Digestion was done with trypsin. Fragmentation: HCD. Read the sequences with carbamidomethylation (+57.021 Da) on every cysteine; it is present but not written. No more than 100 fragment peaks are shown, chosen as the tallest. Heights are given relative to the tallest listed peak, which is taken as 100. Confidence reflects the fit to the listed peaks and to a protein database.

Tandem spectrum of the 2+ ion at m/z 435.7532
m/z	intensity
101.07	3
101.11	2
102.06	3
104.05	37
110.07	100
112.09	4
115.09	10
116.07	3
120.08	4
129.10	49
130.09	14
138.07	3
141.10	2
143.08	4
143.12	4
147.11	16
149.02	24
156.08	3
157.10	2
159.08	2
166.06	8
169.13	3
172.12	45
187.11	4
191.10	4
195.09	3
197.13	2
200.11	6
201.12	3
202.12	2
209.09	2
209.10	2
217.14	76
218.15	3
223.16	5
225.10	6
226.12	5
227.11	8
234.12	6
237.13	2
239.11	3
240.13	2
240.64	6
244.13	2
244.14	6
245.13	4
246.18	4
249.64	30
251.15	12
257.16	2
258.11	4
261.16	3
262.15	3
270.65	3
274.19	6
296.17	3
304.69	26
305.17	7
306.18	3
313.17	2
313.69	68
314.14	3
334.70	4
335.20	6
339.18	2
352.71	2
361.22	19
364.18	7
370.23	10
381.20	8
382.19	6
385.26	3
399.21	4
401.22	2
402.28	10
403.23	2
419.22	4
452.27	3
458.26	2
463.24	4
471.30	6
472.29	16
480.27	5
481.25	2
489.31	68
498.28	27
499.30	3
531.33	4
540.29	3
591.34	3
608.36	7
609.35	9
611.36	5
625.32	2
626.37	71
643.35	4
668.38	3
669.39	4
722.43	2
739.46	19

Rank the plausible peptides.
MLHSRVK
Probability: 0.99

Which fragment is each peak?
mz,ion
101.11,Imm-K
104.05,Imm-M
110.07,Imm-H
112.09,Imm-R-NH3
129.10,y1-H2O
130.09,y1-NH3
147.11,y1
217.14,a2
223.16,int LH-CO
225.10,int HS
244.14,int SR
245.13,b2
246.18,y2
251.15,int LH
304.69,y5-H2O^2+
305.17,y5-NH3^2+
313.17,b5^2+
313.69,y5^2+
364.18,b3-H2O
370.23,y6^2+
381.20,int HSR
382.19,b3
385.26,y3-NH3
402.28,y3
471.30,y4-H2O
472.29,y4-NH3
480.27,int HSRV
489.31,y4
608.36,y5-H2O
609.35,y5-NH3
625.32,b5
626.37,y5
722.43,y6-NH3
739.46,y6

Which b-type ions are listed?
b2, b3 and b5.